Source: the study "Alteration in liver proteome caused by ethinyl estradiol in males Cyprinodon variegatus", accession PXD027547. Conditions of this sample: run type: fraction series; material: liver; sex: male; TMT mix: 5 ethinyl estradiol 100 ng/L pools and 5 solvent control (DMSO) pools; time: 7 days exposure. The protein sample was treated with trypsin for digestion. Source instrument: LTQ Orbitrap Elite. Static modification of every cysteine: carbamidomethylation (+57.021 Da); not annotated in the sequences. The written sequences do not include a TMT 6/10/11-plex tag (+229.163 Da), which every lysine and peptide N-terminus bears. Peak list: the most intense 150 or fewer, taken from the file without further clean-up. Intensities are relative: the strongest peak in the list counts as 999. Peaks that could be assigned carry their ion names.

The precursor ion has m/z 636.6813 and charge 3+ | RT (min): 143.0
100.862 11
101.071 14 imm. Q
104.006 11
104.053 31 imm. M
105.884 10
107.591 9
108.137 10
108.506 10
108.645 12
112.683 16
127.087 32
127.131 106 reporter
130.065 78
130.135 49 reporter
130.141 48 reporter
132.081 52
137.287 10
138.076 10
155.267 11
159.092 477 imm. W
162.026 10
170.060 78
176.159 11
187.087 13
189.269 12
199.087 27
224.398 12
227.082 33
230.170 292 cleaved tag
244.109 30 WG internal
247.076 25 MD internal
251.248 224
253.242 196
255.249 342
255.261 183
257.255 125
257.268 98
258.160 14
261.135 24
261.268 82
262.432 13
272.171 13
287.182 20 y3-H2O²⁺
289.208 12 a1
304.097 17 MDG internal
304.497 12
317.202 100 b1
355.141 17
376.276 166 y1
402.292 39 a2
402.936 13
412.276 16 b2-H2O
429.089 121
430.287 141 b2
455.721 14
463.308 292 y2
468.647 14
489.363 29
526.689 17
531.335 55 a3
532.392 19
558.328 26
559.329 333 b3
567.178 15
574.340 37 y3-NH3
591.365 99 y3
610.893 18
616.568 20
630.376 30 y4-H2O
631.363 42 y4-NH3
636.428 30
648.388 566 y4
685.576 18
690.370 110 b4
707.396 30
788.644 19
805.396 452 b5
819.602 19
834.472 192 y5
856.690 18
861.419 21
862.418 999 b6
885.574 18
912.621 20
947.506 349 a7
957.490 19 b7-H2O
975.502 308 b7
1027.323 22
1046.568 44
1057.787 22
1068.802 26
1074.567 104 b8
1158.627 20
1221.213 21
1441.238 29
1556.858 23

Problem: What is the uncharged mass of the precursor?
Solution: Taking the proton mass 1.00728 off the m/z and then multiplying by 3 gives 1907.022 Da.

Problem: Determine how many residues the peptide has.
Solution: Length: 13 residues.

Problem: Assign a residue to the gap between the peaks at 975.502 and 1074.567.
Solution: A residue mass of 99.068, that of valine (V), matches the observed gap of 99.065.

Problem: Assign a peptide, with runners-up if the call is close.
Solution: SIEMDGLVWGQSK
Estimated confidence: confident